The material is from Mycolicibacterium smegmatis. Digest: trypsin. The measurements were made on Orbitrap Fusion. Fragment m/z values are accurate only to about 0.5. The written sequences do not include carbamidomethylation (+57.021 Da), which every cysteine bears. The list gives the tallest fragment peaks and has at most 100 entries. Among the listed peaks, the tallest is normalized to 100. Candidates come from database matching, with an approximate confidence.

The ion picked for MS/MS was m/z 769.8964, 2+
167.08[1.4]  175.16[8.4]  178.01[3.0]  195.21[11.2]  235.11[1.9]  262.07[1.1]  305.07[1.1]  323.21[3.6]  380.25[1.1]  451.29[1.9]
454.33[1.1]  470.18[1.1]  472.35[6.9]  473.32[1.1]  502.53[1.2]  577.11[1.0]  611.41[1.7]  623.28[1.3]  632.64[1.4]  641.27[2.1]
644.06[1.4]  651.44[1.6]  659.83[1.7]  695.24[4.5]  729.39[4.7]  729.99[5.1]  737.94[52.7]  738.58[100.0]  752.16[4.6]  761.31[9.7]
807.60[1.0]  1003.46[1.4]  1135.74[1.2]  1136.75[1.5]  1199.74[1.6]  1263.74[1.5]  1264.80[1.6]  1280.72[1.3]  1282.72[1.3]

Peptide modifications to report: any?
Yes, the following: oxidation on M8.

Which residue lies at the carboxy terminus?
R (arginine).

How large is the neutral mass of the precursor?
Subtract 1.00728 from the m/z and multiply the result by 2: 1537.778 Da.

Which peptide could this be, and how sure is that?
GHQGAAEM(+15.99)LRPISR
Certainty: firm, 99%

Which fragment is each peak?
195.21: b2+
175.16: y1+
472.35: y4+
323.21: b3+
473.32: y4+ isotope

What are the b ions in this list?
b2 and b3.

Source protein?
Acyl-CoA dehydrogenase (fadE23, I7G5N6), residues 18 to 31.

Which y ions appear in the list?
y1 and y4.